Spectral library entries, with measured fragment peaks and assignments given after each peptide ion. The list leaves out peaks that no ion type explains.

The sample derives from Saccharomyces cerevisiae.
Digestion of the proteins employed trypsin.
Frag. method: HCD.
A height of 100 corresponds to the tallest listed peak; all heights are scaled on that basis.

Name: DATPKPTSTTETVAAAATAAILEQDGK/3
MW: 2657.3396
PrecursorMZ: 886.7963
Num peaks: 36
129.103 24 y1-H2O
147.114 29 y1
173.130 18 int TV-CO
201.125 62 int TV
204.136 16 y2
226.157 24 int PK
258.111 14 int EQ
288.121 23 b3
319.164 14 y3
447.223 26 y4
556.274 21 b11-H2O²⁺
576.268 43 y5
606.797 67 b12-H2O²⁺
615.803 50 b12²⁺
656.331 100 b13-H2O²⁺
665.337 29 b13²⁺
689.354 46 y6
691.850 15 b14-H2O²⁺
700.854 74 b14²⁺
727.368 15 b15-H2O²⁺
736.374 43 b15²⁺
771.895 32 b16²⁺
802.439 30 y7
807.410 20 b17²⁺
873.475 66 y8
884.451 24 b19-H2O²⁺
944.515 39 y9
1016.029 26 y21-H2O²⁺
1045.562 66 y10
1116.600 65 y11
1129.553 17 b11
1187.632 36 y12
1212.586 31 b12-H2O
1230.593 16 b12
1258.673 26 y13
1329.693 28 prec²⁺
Chance of being right: 0.99

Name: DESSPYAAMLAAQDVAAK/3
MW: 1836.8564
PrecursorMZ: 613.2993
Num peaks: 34
102.056 9 imm E
104.054 24 imm M
129.103 18 y1-H2O
136.077 25 imm Y
147.114 17 y1
201.126 18 y2-NH3
217.084 54 a2
218.152 13 y2
233.131 17 int PY-CO
245.079 46 b2
261.126 14 int PY
289.190 22 y3
314.102 14 b3-H2O
315.133 10 int AQD
332.164 22 int PYA
386.171 11 int AAQD
388.260 15 y4
401.134 9 b4-H2O
403.202 17 int PYAA
503.288 22 y5
534.246 9 int PYAAM
631.348 32 y6
647.330 7 int PYAAML
702.385 75 y7
750.301 11 b7
773.422 100 y8
803.327 15 b8-H2O
821.339 27 b8
886.507 41 y9
934.368 10 b9-H2O
952.379 18 b9
1017.545 20 y10
1088.586 13 y11
1159.623 8 y12
Chance of being right: 0.99

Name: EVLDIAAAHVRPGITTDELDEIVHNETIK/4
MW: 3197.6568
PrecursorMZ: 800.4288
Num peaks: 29
129.103 18 y1-H2O
130.087 11 y1-NH3
147.114 28 y1
201.126 100 a2
211.110 14 b2-H2O
215.141 13 int IT
229.120 69 b2
371.201 15 y6²⁺
439.224 23 b4-H2O
457.235 20 b4
604.334 18 y5
741.398 34 y6
743.402 22 y27⁴⁺
743.655 15 y27⁴⁺ iso1
795.927 19 prec-H2O⁴⁺
796.179 26 prec-NH3⁴⁺
806.097 13 y21³⁺
823.439 15 y7-NH3
829.775 12 y22³⁺
840.466 30 y7
853.455 38 y23³⁺
877.134 74 y24³⁺
914.829 25 y25³⁺
945.000 14 b18²⁺
953.172 53 y26³⁺
990.867 50 y27³⁺
1123.578 14 b21²⁺
1197.625 15 y10
1208.638 14 y21²⁺
Chance of being right: 0.99